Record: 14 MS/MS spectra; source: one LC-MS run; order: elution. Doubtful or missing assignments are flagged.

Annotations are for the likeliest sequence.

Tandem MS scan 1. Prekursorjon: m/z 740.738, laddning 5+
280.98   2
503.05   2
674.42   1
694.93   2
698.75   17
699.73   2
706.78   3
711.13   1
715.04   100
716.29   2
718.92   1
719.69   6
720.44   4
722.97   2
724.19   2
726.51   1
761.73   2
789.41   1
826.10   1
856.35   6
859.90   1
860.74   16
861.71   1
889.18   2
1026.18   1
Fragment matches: none made
Top candidate: unknown

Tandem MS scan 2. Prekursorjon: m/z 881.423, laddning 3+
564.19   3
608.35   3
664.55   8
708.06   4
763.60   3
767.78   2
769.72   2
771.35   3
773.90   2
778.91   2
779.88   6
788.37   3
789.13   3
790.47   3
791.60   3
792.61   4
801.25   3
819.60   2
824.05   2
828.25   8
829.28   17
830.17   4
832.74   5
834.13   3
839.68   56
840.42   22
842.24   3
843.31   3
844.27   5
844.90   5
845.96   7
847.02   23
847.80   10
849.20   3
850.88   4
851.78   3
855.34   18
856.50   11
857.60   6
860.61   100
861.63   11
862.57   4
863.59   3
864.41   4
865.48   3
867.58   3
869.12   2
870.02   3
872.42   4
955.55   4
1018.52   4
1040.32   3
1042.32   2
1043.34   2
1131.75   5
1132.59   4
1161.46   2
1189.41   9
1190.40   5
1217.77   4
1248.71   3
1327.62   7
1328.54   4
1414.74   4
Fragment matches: 564.19 y6, 790.47 y8, 1327.62 y13, 664.55 y13 2+, 1414.74 y14, 708.06 y14 2+, 1131.75 y22 2+, 1189.41 y23 2+, 608.35 b6, 771.35 b7, 842.24 b8, 955.55 b9, 1328.54 y13 iso1
Top candidate: (cam)-AHDGGIYAISWSPDSTHLLSASGDK - 0.25 / AH(cam)DGGIYAISWSPDSTHLLSASGDK - 0.10
Localization is not certain.

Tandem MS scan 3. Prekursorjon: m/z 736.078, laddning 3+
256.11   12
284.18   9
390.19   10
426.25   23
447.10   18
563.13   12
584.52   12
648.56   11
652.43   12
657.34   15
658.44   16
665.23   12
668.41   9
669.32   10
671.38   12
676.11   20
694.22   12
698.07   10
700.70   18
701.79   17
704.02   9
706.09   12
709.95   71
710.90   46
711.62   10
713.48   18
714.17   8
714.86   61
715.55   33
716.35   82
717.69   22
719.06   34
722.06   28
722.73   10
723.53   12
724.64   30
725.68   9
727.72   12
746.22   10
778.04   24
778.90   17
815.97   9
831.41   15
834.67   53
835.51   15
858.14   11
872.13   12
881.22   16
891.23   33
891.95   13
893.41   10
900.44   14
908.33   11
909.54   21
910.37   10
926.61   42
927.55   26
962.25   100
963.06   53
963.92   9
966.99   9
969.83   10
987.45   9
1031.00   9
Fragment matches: 563.13 y11 2+, 713.48 y14 2+, 778.04 y15 2+, 834.67 y16 2+, 891.23 y17 2+, 926.61 y18 2+, 962.25 y19 2+, 284.18 b2, 426.25 b4, 652.43 b6, 256.11 a2
Top candidate: (cam)-LLAALLEDEGGNGRPLLQAAK - 0.25

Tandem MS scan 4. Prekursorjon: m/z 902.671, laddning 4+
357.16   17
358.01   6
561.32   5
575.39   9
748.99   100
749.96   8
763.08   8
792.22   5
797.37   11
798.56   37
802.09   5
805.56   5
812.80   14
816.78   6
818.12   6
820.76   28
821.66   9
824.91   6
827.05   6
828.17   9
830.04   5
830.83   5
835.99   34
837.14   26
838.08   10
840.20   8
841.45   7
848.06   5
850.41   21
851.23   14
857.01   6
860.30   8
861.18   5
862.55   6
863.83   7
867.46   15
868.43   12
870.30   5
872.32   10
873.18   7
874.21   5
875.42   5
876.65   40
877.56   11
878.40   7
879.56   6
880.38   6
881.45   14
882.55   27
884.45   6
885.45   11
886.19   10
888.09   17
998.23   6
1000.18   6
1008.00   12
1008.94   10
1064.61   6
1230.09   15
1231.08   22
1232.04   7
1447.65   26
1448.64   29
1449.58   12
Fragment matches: 841.45 y14 2+, 1064.61 y18 2+, 1230.09 y21 2+, 820.76 y21 3+, 561.32 b4, 575.39 b9 2+, 797.37 b13 2+
Top candidate: FRC(cam)PEALFQPSFLGM(ox)ESC(cam)GIHETTFNSIM(cam)K - 0.20 / FRC(cam)PEALFQPSFLGM(ox)ESC(cam)GIH(cam)ETTFNSIMK - 0.10
Localization is not certain.

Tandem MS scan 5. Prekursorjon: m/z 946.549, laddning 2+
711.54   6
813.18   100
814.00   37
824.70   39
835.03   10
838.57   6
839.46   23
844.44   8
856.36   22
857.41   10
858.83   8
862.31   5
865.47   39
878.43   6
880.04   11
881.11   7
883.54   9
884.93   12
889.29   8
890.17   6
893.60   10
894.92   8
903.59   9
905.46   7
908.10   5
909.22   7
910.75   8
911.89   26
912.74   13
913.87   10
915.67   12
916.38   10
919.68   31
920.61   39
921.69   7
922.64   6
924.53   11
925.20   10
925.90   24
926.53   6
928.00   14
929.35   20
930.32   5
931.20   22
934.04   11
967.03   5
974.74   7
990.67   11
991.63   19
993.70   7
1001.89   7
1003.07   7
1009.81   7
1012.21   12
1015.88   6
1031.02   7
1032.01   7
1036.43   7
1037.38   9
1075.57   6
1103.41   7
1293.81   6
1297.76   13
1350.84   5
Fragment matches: none made
Top candidate: no confident match

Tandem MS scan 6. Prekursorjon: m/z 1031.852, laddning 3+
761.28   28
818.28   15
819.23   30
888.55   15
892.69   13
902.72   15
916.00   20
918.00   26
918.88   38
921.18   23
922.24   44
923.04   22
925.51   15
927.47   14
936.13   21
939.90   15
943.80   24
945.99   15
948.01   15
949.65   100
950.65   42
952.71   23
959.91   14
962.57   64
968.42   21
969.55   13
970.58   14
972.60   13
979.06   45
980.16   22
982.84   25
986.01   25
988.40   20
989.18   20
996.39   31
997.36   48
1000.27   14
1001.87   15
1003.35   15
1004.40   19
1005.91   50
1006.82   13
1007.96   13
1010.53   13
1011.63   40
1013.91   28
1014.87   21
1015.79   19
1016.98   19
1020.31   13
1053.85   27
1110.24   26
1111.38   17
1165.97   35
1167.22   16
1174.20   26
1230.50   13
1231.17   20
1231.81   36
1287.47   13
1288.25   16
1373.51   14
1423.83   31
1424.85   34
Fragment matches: 819.23 y8, 818.28 y14 2+, 939.90 y16 2+, 997.36 y17 2+, 1053.85 y18 2+, 1110.24 y19 2+, 1174.20 y20 2+, 1287.47 y22 2+, 1373.51 y24 2+, 1423.83 y25 2+, 949.65 y25 3+, 1165.97 b20 2+
Top candidate: FVTGDIIQIINKDDSNWWQGRVEGSSK selected as M+1 - 0.85 / FVTGDIIQIIN(deam)KDDSNWWQGRVEGSSK - 0.10
A deamidated peptide is hard to tell from a heavier isotope of the unmodified one.
Calculated monoisotopic mass: 3091.5363 Da

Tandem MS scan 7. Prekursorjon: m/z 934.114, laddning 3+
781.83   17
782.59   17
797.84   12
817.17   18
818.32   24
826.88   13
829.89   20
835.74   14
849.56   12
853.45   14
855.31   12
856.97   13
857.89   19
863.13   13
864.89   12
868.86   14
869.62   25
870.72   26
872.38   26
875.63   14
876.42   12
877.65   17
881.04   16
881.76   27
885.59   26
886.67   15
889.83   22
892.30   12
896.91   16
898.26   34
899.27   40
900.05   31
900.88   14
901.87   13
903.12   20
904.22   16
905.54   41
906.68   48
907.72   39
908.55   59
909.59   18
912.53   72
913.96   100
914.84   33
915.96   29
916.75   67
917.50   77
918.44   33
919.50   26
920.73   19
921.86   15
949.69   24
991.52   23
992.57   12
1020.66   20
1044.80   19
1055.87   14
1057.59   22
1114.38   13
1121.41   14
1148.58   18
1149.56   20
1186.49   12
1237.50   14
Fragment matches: none made
Top candidate: unidentified

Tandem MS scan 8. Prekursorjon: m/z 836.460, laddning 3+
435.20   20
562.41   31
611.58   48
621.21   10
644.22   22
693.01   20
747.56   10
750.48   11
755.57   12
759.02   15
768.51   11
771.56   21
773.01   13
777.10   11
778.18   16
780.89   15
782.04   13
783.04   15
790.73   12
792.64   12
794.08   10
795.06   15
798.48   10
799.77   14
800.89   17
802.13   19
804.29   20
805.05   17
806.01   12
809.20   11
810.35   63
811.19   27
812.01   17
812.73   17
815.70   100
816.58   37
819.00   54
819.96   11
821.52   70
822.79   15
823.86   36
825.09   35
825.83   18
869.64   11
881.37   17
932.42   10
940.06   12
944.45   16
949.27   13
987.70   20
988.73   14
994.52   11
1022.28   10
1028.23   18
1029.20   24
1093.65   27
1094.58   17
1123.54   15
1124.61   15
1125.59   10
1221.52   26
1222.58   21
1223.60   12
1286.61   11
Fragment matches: 435.20 y3, 621.21 y5, 1124.61 y9, 1221.52 y10, 611.58 y10 2+, 768.51 b7, 881.37 b8, 994.52 b9, 1123.54 b10, 562.41 b10 2+, 1286.61 b11, 644.22 b11 2+, 823.86 b14 2+, 987.70 b17 2+, 1093.65 b19 2+, 750.48 b7-H2O, 1028.23 b18-H2O 2+, 1125.59 y9 iso1, 1222.58 y10 iso1
Top candidate: (cam)-VRVPTTGIIEYPFDLQSVIFR - 0.65

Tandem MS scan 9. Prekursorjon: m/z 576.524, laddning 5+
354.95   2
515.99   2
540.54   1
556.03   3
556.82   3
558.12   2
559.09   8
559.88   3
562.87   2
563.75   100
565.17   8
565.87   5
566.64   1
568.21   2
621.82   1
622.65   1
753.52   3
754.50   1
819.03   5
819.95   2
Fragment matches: 753.52 b13 2+, 819.03 b14 2+
Top candidate: LHVDPENFRLLGNMIVIVLGHH(cam)LGK - 0.15 / LHVDPENFRLLGNMIVIVLGH(cam)HLGK - 0.15
Localization is not certain.

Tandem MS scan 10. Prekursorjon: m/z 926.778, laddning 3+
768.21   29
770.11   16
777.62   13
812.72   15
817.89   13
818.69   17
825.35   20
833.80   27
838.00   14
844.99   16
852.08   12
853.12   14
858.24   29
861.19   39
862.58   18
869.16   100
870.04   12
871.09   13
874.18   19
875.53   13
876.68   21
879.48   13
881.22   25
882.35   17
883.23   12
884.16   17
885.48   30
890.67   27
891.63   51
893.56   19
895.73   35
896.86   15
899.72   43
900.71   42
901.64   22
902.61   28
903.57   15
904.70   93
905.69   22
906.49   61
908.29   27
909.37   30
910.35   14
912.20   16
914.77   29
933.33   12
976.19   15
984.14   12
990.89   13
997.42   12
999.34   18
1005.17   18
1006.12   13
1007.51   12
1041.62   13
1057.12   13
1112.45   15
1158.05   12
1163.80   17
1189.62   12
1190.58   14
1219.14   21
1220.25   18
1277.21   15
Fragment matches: none made
Top candidate: none found

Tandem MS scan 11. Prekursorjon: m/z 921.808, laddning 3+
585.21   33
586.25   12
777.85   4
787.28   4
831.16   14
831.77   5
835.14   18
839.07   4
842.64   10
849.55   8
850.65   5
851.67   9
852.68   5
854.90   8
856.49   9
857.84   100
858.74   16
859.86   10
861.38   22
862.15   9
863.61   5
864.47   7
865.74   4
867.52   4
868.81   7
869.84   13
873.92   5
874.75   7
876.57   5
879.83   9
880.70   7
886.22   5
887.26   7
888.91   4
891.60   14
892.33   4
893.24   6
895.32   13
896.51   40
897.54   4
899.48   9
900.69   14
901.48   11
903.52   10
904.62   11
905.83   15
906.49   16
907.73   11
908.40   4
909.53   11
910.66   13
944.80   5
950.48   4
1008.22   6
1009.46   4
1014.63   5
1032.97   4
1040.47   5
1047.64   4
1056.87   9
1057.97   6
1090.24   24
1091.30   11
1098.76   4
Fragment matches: 585.21 y5, 1090.24 b19 2+, 876.57 y8-H2O, 586.25 y5 iso1
Top candidate: (cam)-VLLSIC(cam)SLLC(cam)DPNPDDPLVPEIAR - 0.30

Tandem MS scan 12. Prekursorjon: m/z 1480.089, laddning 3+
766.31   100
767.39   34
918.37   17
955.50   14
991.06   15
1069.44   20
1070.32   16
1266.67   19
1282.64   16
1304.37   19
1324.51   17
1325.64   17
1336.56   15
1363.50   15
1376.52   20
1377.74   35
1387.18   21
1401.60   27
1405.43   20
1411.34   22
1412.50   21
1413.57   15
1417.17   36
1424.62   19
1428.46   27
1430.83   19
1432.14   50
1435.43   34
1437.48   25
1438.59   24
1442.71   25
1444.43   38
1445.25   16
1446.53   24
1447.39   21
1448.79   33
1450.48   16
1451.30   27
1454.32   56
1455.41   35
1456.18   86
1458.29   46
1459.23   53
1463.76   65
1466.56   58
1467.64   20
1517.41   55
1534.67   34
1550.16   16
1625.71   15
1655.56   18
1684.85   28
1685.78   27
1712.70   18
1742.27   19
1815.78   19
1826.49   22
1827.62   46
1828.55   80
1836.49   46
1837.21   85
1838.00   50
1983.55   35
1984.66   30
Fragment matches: 766.31 y7, 1454.32 y13, 1625.71 y15, 1712.70 y16, 1826.49 y17, 1405.43 y26 2+, 1684.85 y31 2+, 1742.27 y32 2+, 1069.44 b9, 1363.50 b24 2+, 1435.43 b26 2+, 1837.21 b33 2+, 1983.55 b36 2+, 1437.48 y13-NH3, 1827.62 b33-H2O 2+, 767.39 y7 iso1, 1070.32 b9 iso1, 1438.59 y13-NH3 iso1, 1455.41 y13 iso1
Top candidate: THLYTLILNPDNSFEILVDQSVVNSGNLLN(deam)DMTPPVNPSR - 0.35 / THLYTLILNPDNSFEILVDQSVVNSGNLLNDMTPPVNPSR selected as M+1 - 0.15 / THLYTLILNPDNSFEILVDQSVVNSGN(deam)LLNDMTPPVNPSR - 0.15 / THLYTLILNPDNSFEILVDQSVVNSGNLLNDMTPPVN(deam)PSR - 0.05

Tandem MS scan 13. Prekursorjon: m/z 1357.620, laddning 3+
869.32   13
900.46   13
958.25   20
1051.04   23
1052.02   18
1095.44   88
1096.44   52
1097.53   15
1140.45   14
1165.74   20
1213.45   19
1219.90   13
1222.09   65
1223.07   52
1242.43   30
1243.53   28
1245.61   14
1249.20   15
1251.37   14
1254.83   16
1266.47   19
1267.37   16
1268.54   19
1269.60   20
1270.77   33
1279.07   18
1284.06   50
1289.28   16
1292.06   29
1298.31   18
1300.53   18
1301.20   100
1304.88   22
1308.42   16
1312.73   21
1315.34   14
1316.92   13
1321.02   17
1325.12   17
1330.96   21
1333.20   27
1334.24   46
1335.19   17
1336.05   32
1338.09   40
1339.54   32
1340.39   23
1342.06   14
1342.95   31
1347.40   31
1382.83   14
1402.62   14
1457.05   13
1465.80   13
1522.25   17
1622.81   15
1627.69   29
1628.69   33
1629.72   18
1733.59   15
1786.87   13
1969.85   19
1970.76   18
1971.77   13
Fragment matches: 869.32 y7, 1095.44 y9, 1242.43 y10, 1628.69 y14, 900.46 y16 2+, 1051.04 y19 2+, 1222.09 y22 2+, 1279.07 y23 2+, 1465.80 y26 2+, 1522.25 y27 2+, 1140.45 b11, 1268.54 b12, 1627.69 b15, 1969.85 b18, 1300.53 b25 2+, 1096.44 y9 iso1, 1243.53 y10 iso1, 1629.72 y14 iso1, 1970.76 b18 iso1
Top candidate: SLGQNPTEAELQDMINEVDADGNGTIDFPEFLTMMAR selected as M+1 - 0.85
Calculated monoisotopic mass: 4068.8391 Da

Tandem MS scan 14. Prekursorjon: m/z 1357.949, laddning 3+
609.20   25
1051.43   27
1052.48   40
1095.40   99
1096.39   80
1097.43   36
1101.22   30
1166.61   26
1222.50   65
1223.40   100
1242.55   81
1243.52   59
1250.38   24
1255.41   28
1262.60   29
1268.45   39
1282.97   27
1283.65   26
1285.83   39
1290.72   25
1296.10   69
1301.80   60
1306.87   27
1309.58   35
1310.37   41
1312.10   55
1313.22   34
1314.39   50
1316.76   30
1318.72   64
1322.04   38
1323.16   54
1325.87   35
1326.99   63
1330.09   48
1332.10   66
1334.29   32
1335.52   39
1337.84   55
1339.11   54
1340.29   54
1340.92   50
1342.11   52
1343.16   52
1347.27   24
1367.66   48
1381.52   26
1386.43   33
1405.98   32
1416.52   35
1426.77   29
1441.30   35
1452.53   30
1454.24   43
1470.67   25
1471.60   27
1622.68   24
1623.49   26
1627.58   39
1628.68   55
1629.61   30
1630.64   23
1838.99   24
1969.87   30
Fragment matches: 609.20 y5, 1095.40 y9, 1242.55 y10, 1470.67 y12, 1628.68 y14, 1051.43 y19 2+, 1101.22 y20 2+, 1622.68 y29 2+, 1268.45 b12, 1627.58 b15, 1969.87 b18, 1250.38 b24 2+, 1452.53 y12-H2O, 1838.99 b34-H2O 2+, 1222.50 y22 2+ or b23 2+, 1096.39 y9 iso1, 1243.52 y10 iso1, 1471.60 y12 iso1, 1629.61 y14 iso1
Top candidate: SLGQNPTEAELQDMINEVDADGN(deam)GTIDFPEFLTMMAR selected as M+1 - 0.85
Calculated monoisotopic mass: 4069.8231 Da

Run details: Proteins were cut into peptides with trypsin. Tandem mass spectra were obtained by CID. Fragment tolerance: 0.5 m/z.